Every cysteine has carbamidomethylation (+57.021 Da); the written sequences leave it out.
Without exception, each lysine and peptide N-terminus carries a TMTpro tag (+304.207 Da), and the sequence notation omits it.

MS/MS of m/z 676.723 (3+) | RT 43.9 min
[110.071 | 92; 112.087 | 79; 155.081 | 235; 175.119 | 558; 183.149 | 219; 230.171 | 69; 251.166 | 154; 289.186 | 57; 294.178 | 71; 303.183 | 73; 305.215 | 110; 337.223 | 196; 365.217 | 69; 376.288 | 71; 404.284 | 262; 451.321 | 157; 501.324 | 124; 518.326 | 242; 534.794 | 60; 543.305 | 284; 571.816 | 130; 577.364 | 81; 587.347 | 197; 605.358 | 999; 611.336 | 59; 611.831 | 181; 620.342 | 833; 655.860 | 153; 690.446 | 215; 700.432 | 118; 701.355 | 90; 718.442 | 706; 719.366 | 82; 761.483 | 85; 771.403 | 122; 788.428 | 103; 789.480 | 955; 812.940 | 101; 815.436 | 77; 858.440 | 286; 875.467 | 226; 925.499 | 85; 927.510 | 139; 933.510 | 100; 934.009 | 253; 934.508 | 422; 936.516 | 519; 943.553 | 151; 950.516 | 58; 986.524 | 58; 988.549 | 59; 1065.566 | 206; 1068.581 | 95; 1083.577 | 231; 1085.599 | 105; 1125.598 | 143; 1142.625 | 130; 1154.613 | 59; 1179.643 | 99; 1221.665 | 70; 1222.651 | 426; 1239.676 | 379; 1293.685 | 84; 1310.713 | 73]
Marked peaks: {"175.119": "y1 +R", "501.324": "y4 +GLR", "251.166": "y4^2", "788.428": "y7 +GTE", "875.467": "y8 +S", "988.549": "y9 +I", "1085.599": "y10 +P", "543.305": "y10^2", "1142.625": "y11 +G", "571.816": "y11^2", "1239.676": "y12 +P", "620.342": "y12^2", "1310.713": "y13 +A", "655.860": "y13^2", "812.940": "y16^2 +NSL", "404.284": "b1 +V", "518.326": "b2 +N", "605.358": "b3 +S", "718.442": "b4 +L", "789.480": "b5 +A", "943.553": "b7 +PG", "771.403": "y7-NH3", "858.440": "y8-NH3", "1068.581": "y10-NH3", "534.794": "y10-NH3^2", "1125.598": "y11-NH3", "1221.665": "y12-H2O", "1222.651": "y12-NH3", "611.336": "y12-H2O^2", "611.831": "y12-NH3^2", "1293.685": "y13-NH3", "587.347": "b3-H2O", "700.432": "b4-H2O", "376.288": "a1", "577.364": "a3", "690.446": "a4", "761.483": "a5", "155.081": "internal-PG", "365.217": "internal-PGPI", "112.087": "R-NH3 immonium", "305.215": "tag ion"}
Candidate sequences:
* VNSLAPGPISGTEGLRR [0.99]
Formula: C81[13C]7H151N25[15N]2O27; Calculated mass: 2027.1448 Da; Share of listed intensity explained: 74%; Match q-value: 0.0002; Protein match: Peroxisomal 2,4-dienoyl-CoA reductase [(3E)-enoyl-CoA-producing] (DECR2, Q9NUI1); Precursor neutral mass: 2027.147 Da

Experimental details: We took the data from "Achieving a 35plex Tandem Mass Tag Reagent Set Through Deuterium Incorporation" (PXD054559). Sample source (organism): Homo sapiens. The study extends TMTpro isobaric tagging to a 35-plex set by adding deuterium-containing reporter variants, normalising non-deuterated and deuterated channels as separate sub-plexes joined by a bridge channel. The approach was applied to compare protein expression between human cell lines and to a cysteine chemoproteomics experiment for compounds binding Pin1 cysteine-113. Sample conditions: material: cells. Proteins were cut into peptides with trypsin. Ion dissociation was performed by HCD.